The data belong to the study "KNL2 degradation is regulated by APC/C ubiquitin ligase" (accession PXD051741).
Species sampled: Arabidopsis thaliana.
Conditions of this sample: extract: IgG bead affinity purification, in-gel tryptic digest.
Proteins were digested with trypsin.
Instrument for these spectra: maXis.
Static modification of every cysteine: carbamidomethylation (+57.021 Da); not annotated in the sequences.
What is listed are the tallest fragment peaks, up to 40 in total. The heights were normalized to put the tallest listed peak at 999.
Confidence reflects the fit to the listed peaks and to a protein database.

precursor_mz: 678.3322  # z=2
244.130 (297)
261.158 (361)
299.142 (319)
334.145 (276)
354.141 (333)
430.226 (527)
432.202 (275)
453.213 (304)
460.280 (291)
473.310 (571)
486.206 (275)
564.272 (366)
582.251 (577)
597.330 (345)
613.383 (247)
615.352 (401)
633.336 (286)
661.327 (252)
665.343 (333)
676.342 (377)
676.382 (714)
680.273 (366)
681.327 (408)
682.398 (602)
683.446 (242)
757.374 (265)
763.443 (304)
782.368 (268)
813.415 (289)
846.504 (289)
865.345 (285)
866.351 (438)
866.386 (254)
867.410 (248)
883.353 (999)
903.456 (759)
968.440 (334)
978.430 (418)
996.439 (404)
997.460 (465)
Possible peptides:
  EVSHEWDLVNK 0.99
Modified residues: none
Theoretical neutral mass: 1354.6517 Da
Error: -1.4 ppm
Intensity explained: 41%
Bond coverage: 6 of 10
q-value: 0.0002
Observed mass: 1354.650 Da
Residues the ladder does not order: E1-V2, S3-H4, W6-D7, N10-K11
Interpreted peaks: y2 = 261.158, y4 = 473.310, y7 = 903.456, y9²⁺ = 564.272, b4 = 453.213, b5 = 582.251, b7 = 883.353, b8 = 996.439, y2-NH3 = 244.130, y6-NH3 = 757.374, b7-H2O = 865.345, b8-H2O = 978.430, a8 = 968.440, SHE internal = 354.141